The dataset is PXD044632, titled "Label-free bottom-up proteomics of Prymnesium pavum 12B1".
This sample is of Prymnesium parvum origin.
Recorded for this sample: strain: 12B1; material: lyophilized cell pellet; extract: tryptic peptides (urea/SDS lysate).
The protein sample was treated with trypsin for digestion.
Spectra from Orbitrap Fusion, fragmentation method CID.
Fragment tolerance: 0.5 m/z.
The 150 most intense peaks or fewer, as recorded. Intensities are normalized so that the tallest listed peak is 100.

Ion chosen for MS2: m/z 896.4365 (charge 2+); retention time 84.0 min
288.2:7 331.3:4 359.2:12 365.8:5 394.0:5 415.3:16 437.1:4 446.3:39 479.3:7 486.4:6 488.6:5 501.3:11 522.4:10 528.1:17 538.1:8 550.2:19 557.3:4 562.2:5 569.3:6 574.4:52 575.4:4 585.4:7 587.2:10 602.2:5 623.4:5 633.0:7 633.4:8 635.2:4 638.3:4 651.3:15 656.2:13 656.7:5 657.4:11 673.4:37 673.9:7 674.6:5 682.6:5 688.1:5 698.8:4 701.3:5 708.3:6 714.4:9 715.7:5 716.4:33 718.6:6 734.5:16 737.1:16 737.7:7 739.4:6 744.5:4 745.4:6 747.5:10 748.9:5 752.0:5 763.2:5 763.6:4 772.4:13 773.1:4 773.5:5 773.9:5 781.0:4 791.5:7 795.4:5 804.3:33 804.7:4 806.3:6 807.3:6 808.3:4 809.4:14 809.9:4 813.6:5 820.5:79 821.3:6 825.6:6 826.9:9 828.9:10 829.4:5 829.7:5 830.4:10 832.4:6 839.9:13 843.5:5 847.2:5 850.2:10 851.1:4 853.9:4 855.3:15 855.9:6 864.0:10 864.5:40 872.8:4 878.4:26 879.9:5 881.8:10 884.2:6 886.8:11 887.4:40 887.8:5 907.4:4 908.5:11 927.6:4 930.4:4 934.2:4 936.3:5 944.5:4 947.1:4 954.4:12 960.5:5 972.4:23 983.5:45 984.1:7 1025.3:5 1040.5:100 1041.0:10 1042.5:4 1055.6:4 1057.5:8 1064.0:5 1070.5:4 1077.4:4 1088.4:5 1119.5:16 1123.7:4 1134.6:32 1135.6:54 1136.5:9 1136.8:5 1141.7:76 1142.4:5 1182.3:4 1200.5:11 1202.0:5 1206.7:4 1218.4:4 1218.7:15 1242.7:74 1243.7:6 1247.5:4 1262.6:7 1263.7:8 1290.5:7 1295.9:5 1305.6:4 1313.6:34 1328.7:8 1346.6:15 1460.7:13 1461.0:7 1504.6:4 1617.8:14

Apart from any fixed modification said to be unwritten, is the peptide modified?
Yes. Present: oxidation on M3 and oxidation on M4.

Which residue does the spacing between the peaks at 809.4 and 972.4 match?
The residue mass of tyrosine (Y) is 163.1, which matches the gap of 163.0.

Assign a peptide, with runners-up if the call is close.
IAM[+15.9949]M[+15.9949]ATTGYFVQSALR (prob. 0.99)

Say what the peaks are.
1040.5: y9, 820.5: y7, 1141.7: y10, 1242.7: y11, 574.4: y5, 983.5: y8, 887.4: precursor-H2O²⁺, 446.3: y4, 673.4: y6, 1313.6: y12, 804.3: y14²⁺, 972.4: b9, 550.2: b5, 1119.5: b10, 734.5: b7-H2O, 651.3: b6, 1346.6: b12, 1218.7: b11, 809.4: b8, 1617.8: b15, 839.9: y15²⁺, 1460.7: y13, 359.2: y3, 954.4: b9-H2O, 1200.5: b11-H2O, 1328.7: b12-H2O, 479.3: b4, 288.2: y2, 1243.7: y11 isotope, 557.3: y5-NH3, 575.4: y5 isotope

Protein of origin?
Light harvesting protein (AB1Y20_006543, A0AB34J0Z7), residues 74 to 89.

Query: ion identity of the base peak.
You are looking at y9 at m/z 1040.5, which corresponds to the last 9 residues (GYFVQSALR), charge 1+.

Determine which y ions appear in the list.
y2, y3, y4, y5, y6, y7, y8, y9, y10, y11, y12, y13, y14 and y15.

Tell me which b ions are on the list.
b4, b5, b6, b8, b9, b10, b11, b12 and b15.